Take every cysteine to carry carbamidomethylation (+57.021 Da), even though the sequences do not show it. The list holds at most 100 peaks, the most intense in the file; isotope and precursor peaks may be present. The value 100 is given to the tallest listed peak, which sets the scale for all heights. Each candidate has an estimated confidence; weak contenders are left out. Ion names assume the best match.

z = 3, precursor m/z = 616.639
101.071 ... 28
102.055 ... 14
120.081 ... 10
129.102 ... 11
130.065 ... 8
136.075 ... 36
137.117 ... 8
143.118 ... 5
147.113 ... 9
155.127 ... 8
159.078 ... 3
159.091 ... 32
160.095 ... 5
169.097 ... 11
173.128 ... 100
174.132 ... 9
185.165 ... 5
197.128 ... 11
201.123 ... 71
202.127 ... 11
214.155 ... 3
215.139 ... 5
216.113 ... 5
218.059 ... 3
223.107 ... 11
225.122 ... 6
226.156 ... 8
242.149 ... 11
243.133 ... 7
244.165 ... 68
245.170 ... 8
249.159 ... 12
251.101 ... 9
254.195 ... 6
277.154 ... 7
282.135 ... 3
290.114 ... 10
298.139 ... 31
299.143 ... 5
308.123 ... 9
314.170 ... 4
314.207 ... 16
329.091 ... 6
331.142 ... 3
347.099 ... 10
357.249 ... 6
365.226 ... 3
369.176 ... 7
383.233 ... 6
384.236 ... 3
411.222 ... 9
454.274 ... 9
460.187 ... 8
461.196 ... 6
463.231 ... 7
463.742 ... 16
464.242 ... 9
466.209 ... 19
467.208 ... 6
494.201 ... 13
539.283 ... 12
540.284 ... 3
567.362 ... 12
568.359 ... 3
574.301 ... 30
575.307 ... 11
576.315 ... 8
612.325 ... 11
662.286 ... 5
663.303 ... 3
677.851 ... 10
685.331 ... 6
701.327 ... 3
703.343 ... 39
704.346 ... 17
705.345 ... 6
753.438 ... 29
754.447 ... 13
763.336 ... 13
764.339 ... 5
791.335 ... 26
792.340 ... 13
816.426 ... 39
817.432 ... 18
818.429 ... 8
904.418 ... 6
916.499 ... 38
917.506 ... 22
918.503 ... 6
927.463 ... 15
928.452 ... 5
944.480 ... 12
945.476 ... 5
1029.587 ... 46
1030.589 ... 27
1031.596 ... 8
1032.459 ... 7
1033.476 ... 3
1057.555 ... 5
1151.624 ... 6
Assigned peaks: 147.113 (y1 +K) | 244.165 (y2 +P) | 357.249 (y3 +I) | 574.301 (y5 +GC) | 703.343 (y6 +E) | 816.426 (y7 +I) | 944.480 (y8 +Q) | 1057.555 (y9 +I) | 677.851 (y12²⁺ +PAE) | 251.101 (b2 +YS) | 308.123 (b3 +G) | 494.201 (b4 +W) | 662.286 (b6 +PA) | 791.335 (b7 +E) | 904.418 (b8 +I) | 129.102 (y1-H2O) | 226.156 (y2-H2O) | 685.331 (y6-H2O) | 927.463 (y8-NH3) | 463.742 (y8-H2O²⁺) | 290.114 (b3-H2O) | 223.107 (a2) | 466.209 (a4) | 763.336 (a7) | 298.139 (int(PAE)) | 314.170 (int(AEI)) | 329.091 (int(EGC-H2O)) | 331.142 (int(SGW)) | 347.099 (int(EGC)) | 411.222 (int(PAEI)) | 460.187 (int(IEGC)) | 539.283 (int(PAEIQ)) | 101.071 (immonium Q) | 102.055 (immonium E) | 136.075 (immonium Y) | 159.091 (immonium W) | 160.095 (immonium W+i) | 245.170 (y2+i) | 299.143 (int(PAE)+i) | 464.242 (y8-H2O²⁺+i) | 467.208 (a4+i) | 540.284 (int(PAEIQ)+i) | 575.307 (y5+i) | 576.315 (y5+2i) | 704.346 (y6+i) | 705.345 (y6+2i) | 764.339 (a7+i) | 792.340 (b7+i) | 817.432 (y7+i) | 818.429 (y7+2i) | 945.476 (y8+i)
Peptide candidates:
- YSGWPAEIQIEGCIPK	very strong, 99%
Modified residues: only the fixed ones; Elemental formula: C84H126N20O25S; Calculated mass: 1846.8924 Da; Explained intensity: 53%; Backbone bonds with an ion: 12 of 15; Observed mass: 1846.895 Da

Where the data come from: Sampled organism(s): Homo sapiens. The study characterizes the proteome of organ-confined prostate tumors and adjacent non-malignant prostate tissue from formalin-fixed paraffin-embedded radical prostatectomy specimens. Each sample was spiked with a Super-SILAC reference and fractionated before LC-MS/MS; this part holds a subset of the tumor and non-malignant samples. Sample conditions: material: prostate tissue (FFPE radical prostatectomy); extract: whole cell protein extract, SAX fractionated; method: Super-SILAC spike-in reference, Q Exactive. Enzyme used for proteolysis: trypsin. Ion dissociation was performed by HCD.